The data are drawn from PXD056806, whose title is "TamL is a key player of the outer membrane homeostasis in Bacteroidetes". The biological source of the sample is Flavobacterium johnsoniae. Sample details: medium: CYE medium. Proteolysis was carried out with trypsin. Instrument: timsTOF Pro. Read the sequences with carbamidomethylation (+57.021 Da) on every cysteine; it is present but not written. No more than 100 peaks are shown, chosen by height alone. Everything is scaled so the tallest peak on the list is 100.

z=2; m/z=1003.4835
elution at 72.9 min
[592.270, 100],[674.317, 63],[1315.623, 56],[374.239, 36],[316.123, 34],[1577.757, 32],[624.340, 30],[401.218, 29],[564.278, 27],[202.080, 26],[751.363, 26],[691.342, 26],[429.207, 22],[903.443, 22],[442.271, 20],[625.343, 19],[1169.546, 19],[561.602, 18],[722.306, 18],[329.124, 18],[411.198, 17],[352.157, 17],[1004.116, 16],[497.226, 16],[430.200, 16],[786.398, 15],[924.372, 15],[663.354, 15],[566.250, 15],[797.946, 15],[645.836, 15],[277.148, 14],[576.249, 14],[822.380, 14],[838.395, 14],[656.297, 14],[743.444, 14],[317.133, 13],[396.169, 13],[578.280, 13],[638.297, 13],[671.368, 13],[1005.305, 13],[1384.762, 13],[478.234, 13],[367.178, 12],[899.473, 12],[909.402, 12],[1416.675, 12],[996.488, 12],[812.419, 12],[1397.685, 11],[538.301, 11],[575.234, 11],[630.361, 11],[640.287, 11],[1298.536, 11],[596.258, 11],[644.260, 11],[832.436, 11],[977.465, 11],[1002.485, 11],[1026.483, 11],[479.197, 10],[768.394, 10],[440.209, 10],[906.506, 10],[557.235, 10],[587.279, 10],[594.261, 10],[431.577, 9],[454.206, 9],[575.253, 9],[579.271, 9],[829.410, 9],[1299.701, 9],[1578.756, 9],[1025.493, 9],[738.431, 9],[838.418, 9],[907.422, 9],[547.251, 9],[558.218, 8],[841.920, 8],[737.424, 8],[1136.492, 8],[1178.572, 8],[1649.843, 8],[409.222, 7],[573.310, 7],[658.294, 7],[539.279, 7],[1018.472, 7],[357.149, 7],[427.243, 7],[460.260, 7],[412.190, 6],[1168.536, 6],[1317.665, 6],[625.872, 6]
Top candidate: SNNIYVFNDSDLSYLNK [99%]
Mods: none; Chemical formula: C89H132N22O31; Theoretical neutral mass: 2004.9429 Da; Precursor mass error: +4.8 ppm; Matched intensity: 37%; Bonds covered: 9 of 16; Precursor neutral mass: 2004.952 Da
Annotation: b5 592.270 | b6-17 674.317 | y11 1315.623 | y3 374.239 | b3 316.123 | y13 1577.757 | y5 624.340 | a5 564.278 | b2 202.080 | b6 691.342 | b4 429.207 | y5 13C 625.343 | b4-18 411.198 | y12-17 1397.685 | b5-17 575.253 | y13 13C 1578.756 | b7 838.418 | y6 737.424 | b10-18 1136.492 | b4-17 412.190 | y10 1168.536
Probably co-isolated: VENGATLTIPAGTTIEGTGGTASYIAVAQGGK (3+), giving y7 630.361 | y8 743.444 | b8 786.398 | y9 906.506